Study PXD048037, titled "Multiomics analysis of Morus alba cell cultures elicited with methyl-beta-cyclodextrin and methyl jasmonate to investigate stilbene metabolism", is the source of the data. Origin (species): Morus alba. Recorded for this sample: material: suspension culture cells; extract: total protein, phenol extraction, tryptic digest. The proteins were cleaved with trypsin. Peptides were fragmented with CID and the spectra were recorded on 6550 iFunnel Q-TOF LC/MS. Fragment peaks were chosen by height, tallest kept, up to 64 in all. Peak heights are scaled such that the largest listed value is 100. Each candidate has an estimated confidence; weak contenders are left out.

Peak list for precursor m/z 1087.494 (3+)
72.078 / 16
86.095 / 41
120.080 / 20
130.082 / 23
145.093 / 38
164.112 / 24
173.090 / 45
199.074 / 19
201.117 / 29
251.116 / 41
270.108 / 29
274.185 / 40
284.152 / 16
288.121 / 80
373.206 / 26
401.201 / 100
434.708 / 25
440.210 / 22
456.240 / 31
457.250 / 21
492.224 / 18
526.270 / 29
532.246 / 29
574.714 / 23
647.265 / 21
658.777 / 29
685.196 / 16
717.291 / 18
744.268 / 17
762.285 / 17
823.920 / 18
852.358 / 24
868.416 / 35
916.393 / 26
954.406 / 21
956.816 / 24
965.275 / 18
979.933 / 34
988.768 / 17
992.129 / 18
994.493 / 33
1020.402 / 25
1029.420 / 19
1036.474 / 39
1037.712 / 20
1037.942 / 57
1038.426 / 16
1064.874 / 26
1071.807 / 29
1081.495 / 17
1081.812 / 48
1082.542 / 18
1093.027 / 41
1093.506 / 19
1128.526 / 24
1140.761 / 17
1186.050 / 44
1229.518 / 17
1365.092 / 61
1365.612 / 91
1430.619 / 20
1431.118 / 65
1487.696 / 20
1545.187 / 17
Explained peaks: 274.185 y2 | 526.270 y4 | 868.416 y8 | 434.708 y8^2 | 492.224 y9^2 | 1229.518 y11 | 658.777 y12^2 | 979.933 y18^2 | 1036.474 y19^2 | 1093.027 y20^2 | 1128.526 y21^2 | 1365.092 y25^2 | 173.090 b2 | 288.121 b3 | 401.201 b4 | 532.246 b5 | 647.265 b6 | 762.285 b7 | 1430.619 b13 | 270.108 b3-18 | 744.268 b7-18 | 145.093 a2 | 373.206 a4 | 1081.495 precursor-18^3 | 1081.812 precursor-17^3 | 72.078 imm V | 86.095 imm L/I
What it could be:
  ATDLMDDENALLQQALAMSMDDPASSHDVR | 0.99
Elemental formula: C132H214N38O52S3
Cleavages seen: 17 of 29
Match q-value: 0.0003